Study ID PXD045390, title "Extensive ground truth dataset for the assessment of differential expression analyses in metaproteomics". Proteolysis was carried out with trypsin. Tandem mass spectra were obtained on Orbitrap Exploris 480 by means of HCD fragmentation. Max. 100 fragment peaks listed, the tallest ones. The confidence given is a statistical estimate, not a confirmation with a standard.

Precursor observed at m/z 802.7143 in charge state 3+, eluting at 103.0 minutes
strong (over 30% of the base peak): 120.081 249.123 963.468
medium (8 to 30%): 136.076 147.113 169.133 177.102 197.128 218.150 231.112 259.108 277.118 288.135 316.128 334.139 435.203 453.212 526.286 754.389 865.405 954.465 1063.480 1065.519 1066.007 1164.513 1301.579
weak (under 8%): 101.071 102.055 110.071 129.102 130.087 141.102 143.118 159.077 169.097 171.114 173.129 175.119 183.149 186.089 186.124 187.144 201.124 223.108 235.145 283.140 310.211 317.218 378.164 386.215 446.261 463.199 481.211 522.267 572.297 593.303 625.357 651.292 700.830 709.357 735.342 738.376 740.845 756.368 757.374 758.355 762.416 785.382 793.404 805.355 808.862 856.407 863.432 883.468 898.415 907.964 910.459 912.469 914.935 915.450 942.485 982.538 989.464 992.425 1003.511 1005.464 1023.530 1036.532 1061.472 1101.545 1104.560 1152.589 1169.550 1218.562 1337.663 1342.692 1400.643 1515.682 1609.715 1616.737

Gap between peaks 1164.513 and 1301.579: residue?
Gap 137.066: histidine (H), residue mass 137.059.

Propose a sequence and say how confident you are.
EFGFPVLTDVHTAEQC(+57.02)EEVAK (99%)

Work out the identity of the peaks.
120.081	Imm-F
963.468	y17++
249.123	a2
259.108	b2-H2O
334.139	b3
865.405	y15++
1301.579	y11
169.133	internal-PV-CO
197.128	internal-PV
453.212	a4
1164.513	y10
277.118	b2
1063.480	y9
526.286	internal-PVLTD
954.465	y17-H2O++
1065.519	y19++
316.128	b3-H2O
147.113	y1
218.150	y2
129.102	y1-H2O
914.935	y16++
808.862	y14++
102.055	a1
110.071	Imm-H
700.830	y12++
310.211	internal-PVL
992.425	y8
101.071	Imm-Q
625.357	internal-PVLTDV
735.342	y6
317.218	y3
463.199	b4-H2O
1616.737	y14
201.124	y2-NH3
758.355	y13++
1400.643	y12
651.292	y11++
481.211	b4
1515.682	y13
856.407	y15-H2O++
446.261	y4
143.118	internal-VA-CO
171.114	internal-VA
130.087	y1-NH3

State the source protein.
2-dehydro-3-deoxyphosphooctonate aldolase (kdsA, Q1MH37, Rhizobium johnstonii), residues 94 to 114.

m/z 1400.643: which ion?
The peak at m/z 1400.643 belongs to y12, i.e. the last 12 residues (VHTAEQCEEVAK), charge 1+.

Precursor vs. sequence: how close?
The expected m/z is 802.7143, making the error +0.1 ppm.

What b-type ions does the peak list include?
b2, b3 and b4.